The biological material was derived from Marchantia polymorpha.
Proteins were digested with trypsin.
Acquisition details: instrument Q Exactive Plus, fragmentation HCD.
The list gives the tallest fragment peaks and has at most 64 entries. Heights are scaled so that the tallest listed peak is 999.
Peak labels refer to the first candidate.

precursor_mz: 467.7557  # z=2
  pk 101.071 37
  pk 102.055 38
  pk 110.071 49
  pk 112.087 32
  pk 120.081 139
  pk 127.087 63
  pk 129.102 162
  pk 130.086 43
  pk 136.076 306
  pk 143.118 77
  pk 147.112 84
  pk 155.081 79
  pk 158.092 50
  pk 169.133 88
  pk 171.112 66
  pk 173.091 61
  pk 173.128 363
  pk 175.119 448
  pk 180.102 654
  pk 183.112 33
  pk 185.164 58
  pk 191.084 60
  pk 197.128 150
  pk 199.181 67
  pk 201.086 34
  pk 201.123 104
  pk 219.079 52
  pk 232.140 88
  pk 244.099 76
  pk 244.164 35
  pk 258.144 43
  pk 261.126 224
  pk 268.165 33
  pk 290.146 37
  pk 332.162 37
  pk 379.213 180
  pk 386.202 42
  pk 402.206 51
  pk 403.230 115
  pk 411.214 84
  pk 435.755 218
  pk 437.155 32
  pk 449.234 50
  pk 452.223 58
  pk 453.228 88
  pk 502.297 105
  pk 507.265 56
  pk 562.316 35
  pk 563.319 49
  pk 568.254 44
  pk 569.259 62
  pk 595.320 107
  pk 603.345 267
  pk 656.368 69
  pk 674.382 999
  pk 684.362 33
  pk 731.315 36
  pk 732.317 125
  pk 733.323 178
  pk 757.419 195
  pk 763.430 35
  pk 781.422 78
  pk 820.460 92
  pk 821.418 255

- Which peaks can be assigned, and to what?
  175.119 (y1 +R) | 290.146 (y2 +D) | 403.230 (y3 +L) | 502.297 (y4 +V) | 603.345 (y5 +T) | 674.382 (y6 +A) | 821.418 (y7 +M[Oxidation]) | 411.214 (y7²⁺) | 261.126 (b2 +IM[Oxidation]) | 332.162 (b3 +A) | 158.092 (y1-NH3) | 386.202 (y3-NH3) | 656.368 (y6-H2O) | 757.419 (y7-CH4SO) | 379.213 (y7-CH4SO²⁺) | 402.206 (y7-H2O²⁺) | 197.128 (b2-CH4SO) | 268.165 (b3-CH4SO) | 435.755 (parent-CH4SO²⁺) | 112.087 (imm R-NH3)

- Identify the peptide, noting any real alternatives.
  IM[Oxidation]ATVLDR, almost certain

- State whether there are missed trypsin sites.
  None.

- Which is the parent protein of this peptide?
  glycerol-3-phosphate 1-O-acyltransferase (AXG93_2402s1280, A0A176VTE1), residues 176 to 183 (other genes whose proteins hold it: 1).